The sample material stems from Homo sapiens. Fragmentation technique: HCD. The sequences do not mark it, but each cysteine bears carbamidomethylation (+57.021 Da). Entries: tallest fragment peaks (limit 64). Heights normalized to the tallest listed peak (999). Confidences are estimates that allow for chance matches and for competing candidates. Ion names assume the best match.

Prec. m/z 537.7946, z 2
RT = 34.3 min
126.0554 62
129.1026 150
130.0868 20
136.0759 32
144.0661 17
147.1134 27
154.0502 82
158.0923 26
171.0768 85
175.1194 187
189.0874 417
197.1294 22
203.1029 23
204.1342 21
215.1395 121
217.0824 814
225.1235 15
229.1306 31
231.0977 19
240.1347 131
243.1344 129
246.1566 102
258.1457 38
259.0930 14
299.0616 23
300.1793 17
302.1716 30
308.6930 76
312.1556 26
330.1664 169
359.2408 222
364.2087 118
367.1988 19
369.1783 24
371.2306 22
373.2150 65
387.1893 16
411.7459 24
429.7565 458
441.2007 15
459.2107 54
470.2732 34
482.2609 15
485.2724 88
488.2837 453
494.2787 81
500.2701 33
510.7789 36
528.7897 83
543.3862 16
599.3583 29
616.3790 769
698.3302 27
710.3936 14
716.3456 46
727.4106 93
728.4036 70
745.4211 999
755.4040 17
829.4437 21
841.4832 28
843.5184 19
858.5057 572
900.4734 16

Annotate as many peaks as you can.
175.1194 = y_1 +R, 246.1566 = y_2 +A, 359.2408 = y_3 +I, 488.2837 = y_4 +E, 616.3790 = y_5 +K, 308.6930 = y_5++, 745.4211 = y_6 +E, 373.2150 = y_6++, 858.5057 = y_7 +I, 429.7565 = y_7++, 494.2787 = y_8++ +E, 217.0824 = b_2 +SE, 330.1664 = b_3 +I, 459.2107 = b_4 +E, 716.3456 = b_6 +KE, 900.4734 = b_8 +IA, 158.0923 = y_1-NH3, 229.1306 = y_2-NH3, 470.2732 = y_4-H2O, 599.3583 = y_5-NH3, 300.1793 = y_5-NH3++, 727.4106 = y_6-H2O, 364.2087 = y_6-H2O++, 841.4832 = y_7-NH3, 485.2724 = y_8-H2O++, 312.1556 = b_3-H2O, 441.2007 = b_4-H2O, 698.3302 = b_6-H2O, 189.0874 = a_2, 302.1716 = a_3, 528.7897 = precursor-H2O++, 215.1395 = int. EI-CO, 225.1235 = int. EI-H2O, 240.1347 = int. EK-H2O, 243.1344 = int. EI, 258.1457 = int. EK, 369.1783 = int. EKE-H2O, 371.2306 = int. IEK, 387.1893 = int. EKE, 500.2701 = int. EIEK

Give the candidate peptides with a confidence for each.
SEIEKEIAR, 99%

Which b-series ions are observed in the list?
b2, b3, b4, b6 and b8.

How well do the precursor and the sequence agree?
Theoretical m/z 537.7931; mass error +2.8 ppm.